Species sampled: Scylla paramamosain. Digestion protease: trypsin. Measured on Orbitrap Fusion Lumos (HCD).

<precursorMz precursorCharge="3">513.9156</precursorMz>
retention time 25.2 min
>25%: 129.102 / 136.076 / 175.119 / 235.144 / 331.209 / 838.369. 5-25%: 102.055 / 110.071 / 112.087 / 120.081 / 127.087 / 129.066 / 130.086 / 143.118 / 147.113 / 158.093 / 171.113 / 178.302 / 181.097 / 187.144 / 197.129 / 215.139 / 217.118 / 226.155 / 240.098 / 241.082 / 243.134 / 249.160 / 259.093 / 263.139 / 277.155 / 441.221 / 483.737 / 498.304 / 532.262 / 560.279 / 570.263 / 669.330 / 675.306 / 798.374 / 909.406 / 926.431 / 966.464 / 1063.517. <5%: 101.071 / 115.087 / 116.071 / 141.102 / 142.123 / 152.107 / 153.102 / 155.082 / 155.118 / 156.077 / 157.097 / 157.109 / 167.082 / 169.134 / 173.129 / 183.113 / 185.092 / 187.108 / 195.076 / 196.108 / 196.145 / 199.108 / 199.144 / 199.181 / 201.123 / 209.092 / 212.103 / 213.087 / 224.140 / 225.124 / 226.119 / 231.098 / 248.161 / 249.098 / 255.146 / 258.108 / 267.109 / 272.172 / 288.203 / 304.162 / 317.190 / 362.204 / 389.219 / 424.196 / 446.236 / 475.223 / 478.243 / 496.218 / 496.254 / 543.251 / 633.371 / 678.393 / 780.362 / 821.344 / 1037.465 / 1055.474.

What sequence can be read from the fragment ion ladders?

In neutral form, the 3+ precursor at m/z 513.9156 has a mass of 1538.725 Da.

From the C-terminus, the y series, with water plus one proton (19.018) as its origin:
y1 175.119: +156.101 = R
y2 304.162: +129.043 = E
y3 441.221: +137.059 = H
y4 570.263: +129.042 = E
y5 669.330: +99.067 = V
y6 798.374: +129.044 = E
y7 926.431: +128.057 = Q
y8 1055.474: +129.043 = E
Beyond the last y ion, up to the whole peptide (MH+): 484.26 = a gap, not read here

Partial sequence: [484.26 Da]EQEVEHER.

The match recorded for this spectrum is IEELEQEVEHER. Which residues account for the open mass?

484.26 = IEEL (calculated 484.253)
Calculated mass 1538.721 Da; observed 1538.725 Da.

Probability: 99%
What each peak is: [(175.12, "y1"), (304.16, "y2"), (441.22, "y3"), (570.26, "y4"), (669.33, "y5"), (798.37, "y6"), (926.43, "y7"), (1055.47, "y8"), (243.13, "b2"), (157.11, "y1-H2O"), (158.09, "y1-NH3"), (424.20, "y3-NH3"), (780.36, "y6-H2O"), (909.41, "y7-NH3"), (1037.47, "y8-H2O"), (225.12, "b2-H2O"), (215.14, "a2"), (101.07, "immonium Q"), (102.06, "immonium E"), (110.07, "immonium H"), (112.09, "immonium R-NH3")]